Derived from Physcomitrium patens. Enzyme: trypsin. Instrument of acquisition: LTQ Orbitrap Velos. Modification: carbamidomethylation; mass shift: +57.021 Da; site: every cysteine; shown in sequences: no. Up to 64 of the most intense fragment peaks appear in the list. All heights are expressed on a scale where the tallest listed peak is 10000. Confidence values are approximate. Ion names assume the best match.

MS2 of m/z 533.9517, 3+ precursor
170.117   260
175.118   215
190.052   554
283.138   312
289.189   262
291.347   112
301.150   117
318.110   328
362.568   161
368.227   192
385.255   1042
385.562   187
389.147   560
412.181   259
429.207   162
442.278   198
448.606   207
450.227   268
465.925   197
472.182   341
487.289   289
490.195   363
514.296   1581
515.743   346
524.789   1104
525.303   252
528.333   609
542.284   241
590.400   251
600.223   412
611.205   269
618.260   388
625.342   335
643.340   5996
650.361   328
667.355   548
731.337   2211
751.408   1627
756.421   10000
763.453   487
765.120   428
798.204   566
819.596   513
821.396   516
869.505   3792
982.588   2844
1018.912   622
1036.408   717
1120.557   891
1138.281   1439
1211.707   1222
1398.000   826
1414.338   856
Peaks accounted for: [(756.421, "y6+"), (643.340, "y5+"), (869.505, "y7+"), (982.588, "y8+"), (731.337, "b6+"), (514.296, "y4+"), (385.255, "y3+"), (389.147, "b3+"), (190.052, "b1+"), (490.195, "b4+"), (472.182, "b4-H2O+"), (318.110, "b2+"), (283.138, "internal QAT-H2O"), (175.118, "y1+"), (368.227, "y3-NH3+"), (429.207, "internal QATQ"), (301.150, "internal QAT")]
Call: (+42.01)-M(+15.99)QATQLLLEEPIR
Match probability: 0.99
Modified residues: acetylation on the N-terminus and oxidation on M1
Neutral mass: 1598.833 Da
Order not fixed by the main ion series: P11-I12